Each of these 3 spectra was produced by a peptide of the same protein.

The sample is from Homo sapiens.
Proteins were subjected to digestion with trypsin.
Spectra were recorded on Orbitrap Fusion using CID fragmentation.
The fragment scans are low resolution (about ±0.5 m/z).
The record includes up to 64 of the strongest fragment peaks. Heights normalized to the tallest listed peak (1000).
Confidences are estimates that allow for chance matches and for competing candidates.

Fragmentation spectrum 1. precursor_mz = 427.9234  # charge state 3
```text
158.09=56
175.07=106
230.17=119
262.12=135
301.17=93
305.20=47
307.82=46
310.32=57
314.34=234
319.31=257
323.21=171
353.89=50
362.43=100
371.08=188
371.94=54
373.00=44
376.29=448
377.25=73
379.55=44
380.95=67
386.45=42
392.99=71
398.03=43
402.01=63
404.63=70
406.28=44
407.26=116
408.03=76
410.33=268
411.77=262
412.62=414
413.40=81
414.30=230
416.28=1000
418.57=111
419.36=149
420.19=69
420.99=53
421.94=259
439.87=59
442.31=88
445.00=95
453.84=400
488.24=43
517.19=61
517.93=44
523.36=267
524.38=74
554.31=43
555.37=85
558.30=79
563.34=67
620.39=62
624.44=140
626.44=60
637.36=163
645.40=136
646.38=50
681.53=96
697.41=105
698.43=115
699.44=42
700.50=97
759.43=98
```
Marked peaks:
m/z 376.29: y1
m/z 453.84: b6²⁺
m/z 523.36: y2
m/z 421.94: precursor-H2O³⁺
m/z 319.31: y3²⁺
m/z 314.34: b4-H2O²⁺
m/z 323.21: b4²⁺
m/z 637.36: y3
m/z 645.40: b4
m/z 759.43: b5
m/z 445.00: b6-H2O²⁺
m/z 301.17: a1
m/z 558.30: b3
m/z 524.38: y2 iso1
m/z 377.25: y1 iso1
m/z 620.39: y3-NH3
m/z 646.38: b4 iso1
Rank 1: [TMT6plex]-VQTSNFK[TMT6plex] [almost certain]

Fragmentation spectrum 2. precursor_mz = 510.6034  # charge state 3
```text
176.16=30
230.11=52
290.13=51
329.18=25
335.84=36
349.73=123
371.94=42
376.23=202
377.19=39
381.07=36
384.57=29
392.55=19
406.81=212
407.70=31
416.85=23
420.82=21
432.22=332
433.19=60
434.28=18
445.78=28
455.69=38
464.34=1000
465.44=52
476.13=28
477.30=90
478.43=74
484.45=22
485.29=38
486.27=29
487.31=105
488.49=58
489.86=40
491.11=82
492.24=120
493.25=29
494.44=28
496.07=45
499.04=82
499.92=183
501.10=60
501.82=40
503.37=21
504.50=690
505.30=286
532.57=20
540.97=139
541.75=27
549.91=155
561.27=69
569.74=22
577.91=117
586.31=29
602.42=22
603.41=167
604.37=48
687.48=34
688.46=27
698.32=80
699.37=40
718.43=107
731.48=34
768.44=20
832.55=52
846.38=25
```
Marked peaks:
m/z 464.34: b6²⁺
m/z 432.22: b2
m/z 406.81: b5²⁺
m/z 376.23: y1
m/z 603.41: y3
m/z 549.91: y7²⁺
m/z 540.97: y7-H2O²⁺
m/z 349.73: b4²⁺
m/z 577.91: b8²⁺
m/z 718.43: y4
m/z 487.31: y2-NH3
m/z 698.32: b4
m/z 561.27: b3
m/z 433.19: b2 iso1
m/z 832.55: y5
m/z 604.37: y3 iso1
m/z 699.37: b4 iso1
m/z 377.19: y1 iso1
m/z 485.29: y6²⁺
m/z 416.85: y5²⁺
Rank 1: [TMT6plex]-SDEHNDVQK[TMT6plex] [almost certain]

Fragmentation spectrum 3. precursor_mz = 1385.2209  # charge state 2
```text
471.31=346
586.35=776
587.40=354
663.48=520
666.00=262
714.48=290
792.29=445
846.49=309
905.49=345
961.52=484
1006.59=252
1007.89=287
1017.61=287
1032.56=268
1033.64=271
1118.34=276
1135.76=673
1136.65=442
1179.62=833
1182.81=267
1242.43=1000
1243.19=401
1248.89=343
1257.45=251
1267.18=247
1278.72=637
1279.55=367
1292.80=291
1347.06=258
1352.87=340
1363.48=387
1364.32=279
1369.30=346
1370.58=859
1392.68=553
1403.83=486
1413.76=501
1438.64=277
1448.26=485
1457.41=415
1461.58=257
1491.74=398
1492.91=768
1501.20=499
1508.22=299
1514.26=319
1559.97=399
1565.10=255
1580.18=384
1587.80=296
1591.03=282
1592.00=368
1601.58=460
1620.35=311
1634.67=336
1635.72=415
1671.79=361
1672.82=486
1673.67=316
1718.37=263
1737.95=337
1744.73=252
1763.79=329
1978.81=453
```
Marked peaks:
m/z 1179.62: b8
m/z 586.35: b3
m/z 1135.76: y8
m/z 1278.72: b9
m/z 1392.68: b10
m/z 663.48: y4
m/z 961.52: b6
m/z 1136.65: y8 iso1
m/z 1491.74: y11
m/z 1279.55: b9 iso1
m/z 587.40: b3 iso1
m/z 471.31: b2
m/z 905.49: y6 or y14²⁺
m/z 1248.89: y9
m/z 1737.95: y13
m/z 1763.79: b13
m/z 846.49: a5
m/z 714.48: b4
m/z 1591.03: y12
m/z 1032.56: b7
m/z 1006.59: y7
Rank 1: [TMT6plex]-QLDQC[Carbamidomethyl]SAFVNEIETIESSLK[TMT6plex] [almost certain]

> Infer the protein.
Utrophin (UTRN, P46939).